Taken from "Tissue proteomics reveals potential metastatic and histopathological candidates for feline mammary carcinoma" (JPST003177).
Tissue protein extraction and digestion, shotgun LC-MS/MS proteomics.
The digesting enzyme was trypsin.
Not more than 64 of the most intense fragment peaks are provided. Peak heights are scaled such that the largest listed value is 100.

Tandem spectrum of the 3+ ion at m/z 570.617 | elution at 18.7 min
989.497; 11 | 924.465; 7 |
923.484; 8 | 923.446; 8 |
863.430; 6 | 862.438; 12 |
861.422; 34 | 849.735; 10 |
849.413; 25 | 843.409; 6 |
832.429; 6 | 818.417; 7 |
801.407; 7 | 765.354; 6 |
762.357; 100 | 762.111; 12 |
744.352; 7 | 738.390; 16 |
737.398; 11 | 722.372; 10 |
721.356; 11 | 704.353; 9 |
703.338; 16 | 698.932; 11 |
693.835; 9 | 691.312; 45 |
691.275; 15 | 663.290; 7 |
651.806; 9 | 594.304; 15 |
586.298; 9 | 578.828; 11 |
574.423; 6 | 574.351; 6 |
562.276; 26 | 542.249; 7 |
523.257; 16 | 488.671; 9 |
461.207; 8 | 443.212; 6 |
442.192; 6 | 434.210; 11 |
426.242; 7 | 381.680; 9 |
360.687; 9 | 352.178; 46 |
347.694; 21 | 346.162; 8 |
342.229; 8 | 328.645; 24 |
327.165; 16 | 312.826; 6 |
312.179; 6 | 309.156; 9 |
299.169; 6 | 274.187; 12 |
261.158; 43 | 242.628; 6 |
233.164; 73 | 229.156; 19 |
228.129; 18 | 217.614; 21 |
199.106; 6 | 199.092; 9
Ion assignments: internal PT 199.11, y3(2+) 217.61, a2 233.16, b2 261.16, y2 274.19, internal QVA 299.17, internal PTQ-H2O 309.16, internal PTQ 327.17, y5(2+) 346.16, y6(2+) 381.68, y3 434.21, internal DPTQ 442.19, b4 523.26, y4 562.28, y10(2+) 594.30, y11(2+) 651.81, y5 691.31, b6-H2O 703.34, b6 721.36, y6-H2O 744.35, y6 762.36, y7-H2O 843.41, b7 849.41, y7 861.42, y8 989.50
ID: LFFDPTQVAEQC[Carbamidomethyl]RV
Probability correct: 99%
Formula: C76H116N20O23S
Monoisotopic mass: 1708.8243 Da
Matched intensity: 56%
Cleavages seen: 10 of 13
Observed mass: 1708.829 Da
Stretches of unproven order: L1-F2, P5-T6, R13-V14